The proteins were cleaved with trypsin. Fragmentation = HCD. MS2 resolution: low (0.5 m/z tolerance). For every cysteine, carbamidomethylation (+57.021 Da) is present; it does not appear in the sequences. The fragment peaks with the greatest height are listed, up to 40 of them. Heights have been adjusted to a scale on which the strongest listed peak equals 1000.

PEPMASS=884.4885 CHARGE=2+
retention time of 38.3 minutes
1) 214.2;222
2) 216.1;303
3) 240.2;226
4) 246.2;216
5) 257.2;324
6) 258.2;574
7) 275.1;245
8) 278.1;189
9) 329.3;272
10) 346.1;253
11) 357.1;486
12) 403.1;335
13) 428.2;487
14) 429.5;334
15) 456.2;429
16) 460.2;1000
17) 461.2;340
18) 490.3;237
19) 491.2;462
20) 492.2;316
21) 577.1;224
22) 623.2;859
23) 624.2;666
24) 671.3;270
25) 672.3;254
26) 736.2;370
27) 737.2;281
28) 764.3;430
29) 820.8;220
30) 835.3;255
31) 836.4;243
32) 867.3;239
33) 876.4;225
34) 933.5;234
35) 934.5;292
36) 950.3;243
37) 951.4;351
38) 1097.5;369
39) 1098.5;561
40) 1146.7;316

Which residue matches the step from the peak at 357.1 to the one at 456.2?
The gap is 99.1, which matches valine (V), residue mass 99.1.

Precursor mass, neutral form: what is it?
Mass (neutral) 1766.962 Da, computed as (m/z − 1.00728) × 2.

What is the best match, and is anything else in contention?
1. KIDVSKFDVIYGGAQK (confidence 0.99)

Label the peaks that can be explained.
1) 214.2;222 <a2>
2) 216.1;303 <none>
3) 240.2;226 <none>
4) 246.2;216 <none>
5) 257.2;324 <y2-H2O>
6) 258.2;574 <none>
7) 275.1;245 <y2>
8) 278.1;189 <none>
9) 329.3;272 <a3>
10) 346.1;253 <y3>
11) 357.1;486 <b3>
12) 403.1;335 <y4>
13) 428.2;487 <a4>
14) 429.5;334 <none>
15) 456.2;429 <b4>
16) 460.2;1000 <y5>
17) 461.2;340 <y5 isotope>
18) 490.3;237 <none>
19) 491.2;462 <none>
20) 492.2;316 <none>
21) 577.1;224 <none>
22) 623.2;859 <y6>
23) 624.2;666 <none>
24) 671.3;270 <b6>
25) 672.3;254 <none>
26) 736.2;370 <y7>
27) 737.2;281 <none>
28) 764.3;430 <y14++>
29) 820.8;220 <y15++>
30) 835.3;255 <y8>
31) 836.4;243 <none>
32) 867.3;239 <none>
33) 876.4;225 <none>
34) 933.5;234 <b8>
35) 934.5;292 <none>
36) 950.3;243 <y9>
37) 951.4;351 <none>
38) 1097.5;369 <y10>
39) 1098.5;561 <none>
40) 1146.7;316 <none>

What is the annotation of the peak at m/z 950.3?
That peak, m/z 950.3, is y9: the last 9 residues (DVIYGGAQK), charge 1+.

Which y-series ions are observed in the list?
y2, y3, y4, y5, y6, y7, y8, y9, y10, y14 and y15.

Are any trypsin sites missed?
2 left uncut: after K1 and K6.

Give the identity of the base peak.
Identity of m/z 460.2: y5 - the last 5 residues (GGAQK), charge 1+.